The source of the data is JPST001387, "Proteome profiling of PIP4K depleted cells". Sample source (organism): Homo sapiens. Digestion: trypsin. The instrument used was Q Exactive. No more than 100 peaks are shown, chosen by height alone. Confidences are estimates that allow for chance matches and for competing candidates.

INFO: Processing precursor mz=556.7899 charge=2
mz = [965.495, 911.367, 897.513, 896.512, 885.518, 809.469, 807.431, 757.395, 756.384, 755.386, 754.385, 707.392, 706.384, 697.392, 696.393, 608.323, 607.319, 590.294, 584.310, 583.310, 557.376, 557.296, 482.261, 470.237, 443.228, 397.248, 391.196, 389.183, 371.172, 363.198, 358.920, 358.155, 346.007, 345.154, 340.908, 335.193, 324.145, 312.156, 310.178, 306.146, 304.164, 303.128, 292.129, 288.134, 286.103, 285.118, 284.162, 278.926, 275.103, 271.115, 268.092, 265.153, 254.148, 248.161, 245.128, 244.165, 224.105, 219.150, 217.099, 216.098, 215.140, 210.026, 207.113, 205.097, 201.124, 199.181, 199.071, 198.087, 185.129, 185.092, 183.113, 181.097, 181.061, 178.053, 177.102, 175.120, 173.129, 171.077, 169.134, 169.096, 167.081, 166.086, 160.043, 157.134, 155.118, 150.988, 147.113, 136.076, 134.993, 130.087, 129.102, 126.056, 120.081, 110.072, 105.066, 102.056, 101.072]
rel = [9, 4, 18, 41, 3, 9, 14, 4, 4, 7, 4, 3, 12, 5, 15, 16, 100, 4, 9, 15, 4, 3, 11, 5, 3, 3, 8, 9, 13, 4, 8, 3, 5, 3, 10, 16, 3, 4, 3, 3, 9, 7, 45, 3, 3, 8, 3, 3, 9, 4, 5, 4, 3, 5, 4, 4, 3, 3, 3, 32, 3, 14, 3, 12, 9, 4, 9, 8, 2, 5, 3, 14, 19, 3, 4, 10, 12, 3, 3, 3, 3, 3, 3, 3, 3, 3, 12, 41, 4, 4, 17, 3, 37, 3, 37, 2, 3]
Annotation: 120.08 imm. F | 175.12 y1 | 177.10 a2 | 205.10 b2 | 245.13 y2-NH3 | 288.13 b3-H2O | 304.16 y5²⁺ | 306.15 b3 | 363.20 y3 | 389.18 b4-H2O | 590.29 y5-NH3 | 607.32 y5 | 608.32 y5 iso1 | 706.38 y6 | 707.39 y6 iso1 | 807.43 y7 | 965.50 y9
Proposed sequence: FGTTVPFTSR 0.99
Modifications: none; Formula: C51H77N13O15; Calculated mass: 1111.5662 Da; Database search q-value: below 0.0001; Measured neutral mass: 1111.565 Da; Residues whose order the peaks leave open: P6-F7, T8-S9
Apparently also in the isolation window: SQSLLTFSTK/2 at m/z 556.30, with 147.11 y1 | 216.10 b2 | 248.16 y2 | 303.13 b3 | 335.19 y3 | 482.26 y4 | 583.31 y5 | 696.39 y6 | 896.51 y8